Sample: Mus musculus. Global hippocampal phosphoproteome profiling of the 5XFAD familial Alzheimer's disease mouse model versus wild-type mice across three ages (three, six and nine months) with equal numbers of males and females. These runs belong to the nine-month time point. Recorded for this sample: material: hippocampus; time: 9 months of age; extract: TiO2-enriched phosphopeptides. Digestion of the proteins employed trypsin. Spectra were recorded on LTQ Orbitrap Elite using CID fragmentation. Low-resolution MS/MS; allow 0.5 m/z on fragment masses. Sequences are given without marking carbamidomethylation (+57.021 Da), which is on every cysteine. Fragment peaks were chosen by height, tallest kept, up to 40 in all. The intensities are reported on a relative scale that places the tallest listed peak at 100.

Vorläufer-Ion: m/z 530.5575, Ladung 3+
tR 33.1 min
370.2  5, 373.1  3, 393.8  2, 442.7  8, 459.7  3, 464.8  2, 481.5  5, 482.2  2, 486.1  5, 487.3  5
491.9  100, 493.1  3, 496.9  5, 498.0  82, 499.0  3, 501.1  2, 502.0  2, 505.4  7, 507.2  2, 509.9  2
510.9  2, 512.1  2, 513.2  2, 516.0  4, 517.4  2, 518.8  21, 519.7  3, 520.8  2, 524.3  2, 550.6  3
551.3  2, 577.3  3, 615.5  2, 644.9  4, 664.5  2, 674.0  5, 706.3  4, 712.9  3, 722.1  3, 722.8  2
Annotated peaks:
577.3	y(5)
706.3	y(6)
442.7	b(7)(2+)
393.8	b(7)-H3PO4(2+)
498.0	prec-H3PO4(3+)
First choice: DKKES[Phospho]TDESEVDK (80%); or DKKEST[Phospho]DESEVDK (20%)
Species: Mus musculus